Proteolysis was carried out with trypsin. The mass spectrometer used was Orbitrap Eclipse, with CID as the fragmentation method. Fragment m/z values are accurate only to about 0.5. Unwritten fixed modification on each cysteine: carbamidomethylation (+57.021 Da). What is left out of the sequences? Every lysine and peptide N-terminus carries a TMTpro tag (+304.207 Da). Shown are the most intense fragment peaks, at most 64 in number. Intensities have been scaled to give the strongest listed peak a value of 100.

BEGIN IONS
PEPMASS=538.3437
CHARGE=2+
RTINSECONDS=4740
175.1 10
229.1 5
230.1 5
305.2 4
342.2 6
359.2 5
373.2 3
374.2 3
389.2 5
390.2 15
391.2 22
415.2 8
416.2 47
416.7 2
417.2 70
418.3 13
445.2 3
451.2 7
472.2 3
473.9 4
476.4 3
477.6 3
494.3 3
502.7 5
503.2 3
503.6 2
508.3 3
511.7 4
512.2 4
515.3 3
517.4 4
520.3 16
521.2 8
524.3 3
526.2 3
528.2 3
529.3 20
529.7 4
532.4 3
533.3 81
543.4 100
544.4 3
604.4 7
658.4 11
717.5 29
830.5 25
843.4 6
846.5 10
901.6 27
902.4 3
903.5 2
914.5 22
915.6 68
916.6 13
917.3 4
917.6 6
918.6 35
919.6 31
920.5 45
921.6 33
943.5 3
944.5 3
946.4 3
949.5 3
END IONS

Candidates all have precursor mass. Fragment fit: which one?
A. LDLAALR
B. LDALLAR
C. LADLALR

Chosen: B (LDALLAR). The b and y ions that match come to 8 for A, 11 for B and 8 for C.

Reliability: 99%
Marked peaks: {"175.1": "y1", "359.2": "y3", "472.2": "y4", "543.4": "y5", "658.4": "y6", "418.3": "b1", "533.3": "b2", "604.4": "b3", "717.5": "b4", "830.5": "b5", "901.6": "b6", "229.1": "y2-NH3", "342.2": "y3-NH3", "515.3": "b2-H2O", "390.2": "a1", "529.3": "precursor-H2O^2+", "544.4": "y5 M+1", "902.4": "b6 M+1"}